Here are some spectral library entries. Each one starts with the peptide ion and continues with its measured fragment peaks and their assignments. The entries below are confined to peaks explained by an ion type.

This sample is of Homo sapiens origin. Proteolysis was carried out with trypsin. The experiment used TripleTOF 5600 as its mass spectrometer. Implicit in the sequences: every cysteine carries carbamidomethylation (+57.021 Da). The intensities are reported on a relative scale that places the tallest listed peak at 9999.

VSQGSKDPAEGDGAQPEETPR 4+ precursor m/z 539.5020
-----
84.0462  704 "Imm-E-H2O"
101.0717  899 "Imm-Q"
175.1213  508 "y1"
187.1109  430 "b2"
255.1489  508 "y2-NH3"
272.1691  432 "y2"
298.1454  402 "b3-NH3"
364.6825  2337 "y6++"
373.2222  626 "y3"
484.2387  501 "y9-NH3++"
502.2682  1113 "y4"
605.7630  402 "b13-H2O++"
613.2968  586 "y5-H2O"
614.7707  899 "b13++"
631.3069  2002 "y5"
650.2938  1017 "b14++"
684.3336  1079 "b7-H2O"
702.3462  555 "b7"
728.3579  9999 "y6"
839.3893  908 "y7-NH3"
870.4516  508 "b9"
999.4811  657 "b10"
-----
Confidence: near certain

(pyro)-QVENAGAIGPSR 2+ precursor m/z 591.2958
-----
86.0977  1334 "Imm-L/I"
183.1137  1481 "a2"
342.1794  586 "y3-NH3"
359.2034  885 "y3"
399.1966  586 "y4-NH3"
416.2223  9999 "y4"
525.2287  5073 "b5"
529.3059  4487 "y5"
565.2269  1759 "b6-NH3"
582.7930  733 "precursor-NH3++"
653.2956  2278 "b7"
657.3658  5512 "y7"
728.4028  2524 "y8"
825.4229  733 "y9-NH3"
842.4423  1615 "y9"
-----
Confidence: near certain